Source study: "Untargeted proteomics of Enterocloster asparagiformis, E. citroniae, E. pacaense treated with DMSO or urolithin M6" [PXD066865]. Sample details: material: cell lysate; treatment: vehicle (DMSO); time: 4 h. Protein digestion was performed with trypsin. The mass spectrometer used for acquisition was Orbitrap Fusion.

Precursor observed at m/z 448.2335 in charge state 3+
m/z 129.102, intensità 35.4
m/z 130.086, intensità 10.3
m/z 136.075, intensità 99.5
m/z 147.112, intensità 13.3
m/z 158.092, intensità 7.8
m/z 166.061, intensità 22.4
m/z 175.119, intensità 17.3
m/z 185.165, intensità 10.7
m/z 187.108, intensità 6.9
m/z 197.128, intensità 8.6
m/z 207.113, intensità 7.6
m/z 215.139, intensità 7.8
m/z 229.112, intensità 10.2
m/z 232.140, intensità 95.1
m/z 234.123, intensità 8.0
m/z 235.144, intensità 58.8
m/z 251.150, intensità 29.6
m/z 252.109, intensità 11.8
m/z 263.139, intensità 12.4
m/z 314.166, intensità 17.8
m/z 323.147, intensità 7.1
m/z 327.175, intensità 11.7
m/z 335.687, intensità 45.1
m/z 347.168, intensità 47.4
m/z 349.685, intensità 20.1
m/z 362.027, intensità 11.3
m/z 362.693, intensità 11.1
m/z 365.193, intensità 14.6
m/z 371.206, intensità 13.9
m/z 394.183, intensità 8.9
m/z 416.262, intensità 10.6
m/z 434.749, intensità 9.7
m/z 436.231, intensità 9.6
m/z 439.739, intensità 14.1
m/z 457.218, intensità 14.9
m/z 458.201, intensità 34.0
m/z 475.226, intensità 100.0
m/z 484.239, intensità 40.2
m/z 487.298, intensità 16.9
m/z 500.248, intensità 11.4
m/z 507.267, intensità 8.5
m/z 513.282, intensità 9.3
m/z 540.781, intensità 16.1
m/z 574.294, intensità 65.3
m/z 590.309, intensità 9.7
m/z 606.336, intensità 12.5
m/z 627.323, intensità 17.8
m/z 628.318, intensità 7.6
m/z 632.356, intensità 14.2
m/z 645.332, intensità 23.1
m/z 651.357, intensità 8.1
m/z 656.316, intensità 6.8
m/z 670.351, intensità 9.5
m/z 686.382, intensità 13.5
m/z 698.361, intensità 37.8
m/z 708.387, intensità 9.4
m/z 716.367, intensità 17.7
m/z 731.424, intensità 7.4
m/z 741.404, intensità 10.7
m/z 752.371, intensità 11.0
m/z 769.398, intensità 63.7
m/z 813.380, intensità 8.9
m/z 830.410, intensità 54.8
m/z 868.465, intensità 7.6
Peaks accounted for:
y1 +R: 175.119
y2 +G: 232.140
y3 +D: 347.168
y4 +Q: 475.226
y5 +V: 574.294
y6 +A: 645.332
y7 +A: 716.367
y8 +N: 830.410
y9++ +H: 484.239
y10++ +I: 540.781
y11++ +V: 590.309
b2 +YV: 263.139
b4 +IH: 513.282
b5 +N: 627.323
b5++: 314.166
b6 +A: 698.361
b6++: 349.685
b7 +A: 769.398
b8 +V: 868.465
y1-NH3: 158.092
y4-H2O: 457.218
y4-NH3: 458.201
y4-H2O++: 229.112
y8-NH3: 813.380
b7-NH3: 752.371
a2: 235.144
a7: 741.404
int IH: 251.150
int HN: 252.109
int HNA: 323.147
int IHN: 365.193
int HNAA: 394.183
int IHNA: 436.231
immonium Y: 136.075
Peptide matches:
#1 YVIHNAAVQDGR	0.99
Precursor mass error: -0.2 ppm | Share of listed intensity explained: 72% | Bonds covered: 11 of 11 | Precursor neutral mass: 1341.679 Da